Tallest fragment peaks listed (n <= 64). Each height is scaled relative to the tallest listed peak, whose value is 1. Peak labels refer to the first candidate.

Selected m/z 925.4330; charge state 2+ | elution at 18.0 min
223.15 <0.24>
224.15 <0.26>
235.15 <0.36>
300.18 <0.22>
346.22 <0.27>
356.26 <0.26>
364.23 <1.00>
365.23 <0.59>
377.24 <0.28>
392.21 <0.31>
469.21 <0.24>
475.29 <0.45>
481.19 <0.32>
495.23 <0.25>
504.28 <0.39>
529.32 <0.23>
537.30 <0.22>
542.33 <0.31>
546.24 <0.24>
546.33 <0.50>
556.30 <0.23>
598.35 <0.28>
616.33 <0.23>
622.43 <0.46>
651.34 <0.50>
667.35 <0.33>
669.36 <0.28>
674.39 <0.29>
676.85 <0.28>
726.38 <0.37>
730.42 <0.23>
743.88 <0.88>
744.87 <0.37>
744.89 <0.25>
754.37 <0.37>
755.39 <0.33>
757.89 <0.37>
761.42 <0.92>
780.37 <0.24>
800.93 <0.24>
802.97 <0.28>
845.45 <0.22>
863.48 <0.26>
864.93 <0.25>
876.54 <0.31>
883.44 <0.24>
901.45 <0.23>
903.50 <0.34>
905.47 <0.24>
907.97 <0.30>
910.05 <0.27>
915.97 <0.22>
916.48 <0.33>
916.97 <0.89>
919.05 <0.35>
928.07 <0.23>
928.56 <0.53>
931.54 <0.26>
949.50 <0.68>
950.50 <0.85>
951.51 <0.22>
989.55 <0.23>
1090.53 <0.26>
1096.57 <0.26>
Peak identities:
mz,ion
475.29,y4+
546.33,y5+
674.39,y6+
761.42,y7+
949.50,y9+
1096.57,y10+
743.88,y13++
364.23,b3+
754.37,b6+
901.45,b7+
529.32,y5-NH3+
845.45,y8-NH3+
346.22,b3-H2O+
883.44,b7-H2O+
223.15,a2+
726.38,a6+
916.48,parent-H2O++
Top candidate: SYIFNEFSTSQANDVK
Conf.: 0.90
Calculated monoisotopic mass: 1848.8530 Da
Backbone bonds with an ion: 7 of 15
Taxon: Saccharomyces cerevisiae
Observed mass: 1848.851 Da
Order not fixed by the main ion series: S1-I3, F4-E6, S8-T9, N13-K16

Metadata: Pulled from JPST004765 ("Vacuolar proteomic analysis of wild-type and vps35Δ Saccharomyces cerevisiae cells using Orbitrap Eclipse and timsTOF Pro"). Derived from Saccharomyces cerevisiae. Vacuoles isolated from stationary-phase yeast cells; label-free LC-MS/MS acquired on Orbitrap Eclipse and timsTOF Pro for cross-validation. The sample: strain: BY4741; material: isolated vacuoles; genotype: wild type; time: stationary phase. Peptides were generated by digestion with trypsin. Expect fragment mass errors of up to 0.5 m/z.